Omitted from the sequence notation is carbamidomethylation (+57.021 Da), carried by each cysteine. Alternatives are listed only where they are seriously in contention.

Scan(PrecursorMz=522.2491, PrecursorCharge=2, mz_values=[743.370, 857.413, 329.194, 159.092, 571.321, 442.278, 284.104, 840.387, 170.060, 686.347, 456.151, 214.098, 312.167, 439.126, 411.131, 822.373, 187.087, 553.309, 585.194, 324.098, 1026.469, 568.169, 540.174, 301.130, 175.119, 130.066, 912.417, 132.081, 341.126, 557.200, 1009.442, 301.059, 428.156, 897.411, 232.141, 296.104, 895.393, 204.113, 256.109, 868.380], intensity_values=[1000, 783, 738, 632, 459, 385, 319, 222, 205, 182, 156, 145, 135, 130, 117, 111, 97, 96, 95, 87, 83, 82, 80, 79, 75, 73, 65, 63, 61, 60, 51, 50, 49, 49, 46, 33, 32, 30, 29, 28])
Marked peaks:
* 175.119 = y1 +R
* 232.141 = y2 +G
* 329.194 = y3 +P
* 442.278 = y4 +L
* 571.321 = y5 +E
* 686.347 = y6 +D
* 743.370 = y7 +G
* 857.413 = y8 +N
* 301.130 = b2 +WN
* 312.167 = y3-NH3
* 553.309 = y5-H2O
* 840.387 = y8-NH3
* 284.104 = b2-NH3
* 341.126 = b3-NH3
* 456.151 = b4-NH3
* 585.194 = b5-NH3
* 159.092 = imm(W)
Candidate: WNGDELPGR (secure, 99%)
Chemical formula: C45H66N14O15; Theoretical neutral mass: 1042.4832 Da; Mass error: +0.4 ppm; Share of listed intensity explained: 76%; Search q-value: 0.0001; Order not shown by the fragments: none

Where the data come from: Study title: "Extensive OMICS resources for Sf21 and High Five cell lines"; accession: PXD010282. Species in the dataset: Spodoptera frugiperda and Trichoplusia ni. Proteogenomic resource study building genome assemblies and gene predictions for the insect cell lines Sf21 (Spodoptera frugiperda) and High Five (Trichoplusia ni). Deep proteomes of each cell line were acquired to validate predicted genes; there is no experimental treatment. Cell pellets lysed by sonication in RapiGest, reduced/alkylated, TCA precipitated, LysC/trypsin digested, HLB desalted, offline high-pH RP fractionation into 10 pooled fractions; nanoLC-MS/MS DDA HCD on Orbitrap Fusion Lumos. Recorded for this sample: strain: High Five; material: cells; extract: tryptic peptides, high pH reversed-phase prefractionated; method: MaxQuant Andromeda peak list, HCD FTMS. The protease used was trypsin. Fragment m/z values are singly charged equivalents where a charge could be assigned, and as recorded otherwise.